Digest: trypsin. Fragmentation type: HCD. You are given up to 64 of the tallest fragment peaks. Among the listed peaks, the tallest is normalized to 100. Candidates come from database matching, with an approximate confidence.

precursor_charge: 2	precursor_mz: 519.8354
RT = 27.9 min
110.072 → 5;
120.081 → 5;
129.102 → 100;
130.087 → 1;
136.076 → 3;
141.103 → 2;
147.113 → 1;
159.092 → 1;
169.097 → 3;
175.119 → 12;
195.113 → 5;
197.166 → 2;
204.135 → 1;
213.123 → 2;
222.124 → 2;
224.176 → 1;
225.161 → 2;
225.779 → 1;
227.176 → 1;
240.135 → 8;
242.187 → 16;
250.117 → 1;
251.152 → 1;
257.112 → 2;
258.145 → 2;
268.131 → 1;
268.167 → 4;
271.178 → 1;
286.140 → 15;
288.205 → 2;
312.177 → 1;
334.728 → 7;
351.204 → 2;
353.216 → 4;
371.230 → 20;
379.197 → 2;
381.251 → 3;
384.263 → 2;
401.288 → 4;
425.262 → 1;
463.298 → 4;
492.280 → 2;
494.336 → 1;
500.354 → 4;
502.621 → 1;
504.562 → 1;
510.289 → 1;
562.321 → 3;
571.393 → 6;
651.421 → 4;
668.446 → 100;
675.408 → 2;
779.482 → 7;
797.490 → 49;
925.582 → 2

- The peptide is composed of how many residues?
  Length: 9 residues.

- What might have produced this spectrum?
  LKEPAVLLR
Match probability: 99%

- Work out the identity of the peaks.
  y(1) +R	175.12
y(2) +L	288.21
y(3) +L	401.29
y(4) +V	500.35
y(5) +A	571.39
y(6) +P	668.45
y(6)²⁺	334.73
y(7) +E	797.49
y(8) +K	925.58
y(8)²⁺	463.30
b(2) +LK	242.19
b(3) +E	371.23
y(2)-NH3	271.18
y(3)-NH3	384.26
y(6)-NH3	651.42
y(7)-H2O	779.48
b(2)-H2O	224.18
b(2)-NH3	225.16
b(3)-H2O	353.22
internal PA-CO	141.10
internal PA	169.10
internal LL	227.18
internal KE-H2O	240.14
internal KE	258.15
internal PAV	268.17
internal PAVL	381.25
internal PAVLL	494.34

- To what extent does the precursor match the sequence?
  The calculated value is m/z 519.8371, and the resulting error is -3.3 ppm.

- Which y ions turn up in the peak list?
  y1, y2, y3, y4, y5, y6, y7 and y8.

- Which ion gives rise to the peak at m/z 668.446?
  For m/z 668.446, the assignment is y(6): the last 6 residues (PAVLLR), charge 1+.